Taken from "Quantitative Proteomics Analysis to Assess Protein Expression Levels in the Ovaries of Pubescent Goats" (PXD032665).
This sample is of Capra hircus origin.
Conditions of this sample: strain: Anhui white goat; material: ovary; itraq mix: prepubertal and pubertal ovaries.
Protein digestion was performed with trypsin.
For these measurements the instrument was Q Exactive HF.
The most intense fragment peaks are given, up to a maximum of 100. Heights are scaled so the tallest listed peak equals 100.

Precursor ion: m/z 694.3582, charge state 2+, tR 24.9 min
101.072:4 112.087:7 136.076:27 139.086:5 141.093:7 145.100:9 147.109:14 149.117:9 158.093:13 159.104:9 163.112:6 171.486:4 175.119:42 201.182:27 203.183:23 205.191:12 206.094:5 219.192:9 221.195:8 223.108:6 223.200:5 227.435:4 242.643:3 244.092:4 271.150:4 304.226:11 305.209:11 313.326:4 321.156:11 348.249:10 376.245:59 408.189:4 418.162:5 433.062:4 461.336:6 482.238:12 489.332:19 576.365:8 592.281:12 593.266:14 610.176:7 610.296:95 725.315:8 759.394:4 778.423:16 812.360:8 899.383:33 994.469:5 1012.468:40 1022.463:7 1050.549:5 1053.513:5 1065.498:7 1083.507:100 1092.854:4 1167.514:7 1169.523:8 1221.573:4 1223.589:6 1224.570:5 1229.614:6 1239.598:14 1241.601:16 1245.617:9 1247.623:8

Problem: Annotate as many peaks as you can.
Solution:
101.072 → Q immonium
112.087 → R-NH3 immonium
136.076 → Y immonium
158.093 → y_1-NH3
175.119 → y_1
244.092 → int. DQ
321.156 → y_2-NH3
348.249 → a_1
376.245 → b_1
408.189 → y_3-NH3
461.336 → a_2
482.238 → y_4
489.332 → b_2
576.365 → b_3
592.281 → y_5-H2O
593.266 → y_5-NH3
610.296 → y_5
725.315 → y_6
778.423 → b_5
812.360 → y_7
899.383 → y_8
994.469 → y_9-H2O
1012.468 → y_9
1050.549 → b_8

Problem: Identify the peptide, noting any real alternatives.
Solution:
1. (itraq8)-ALSSDQGSYR 99%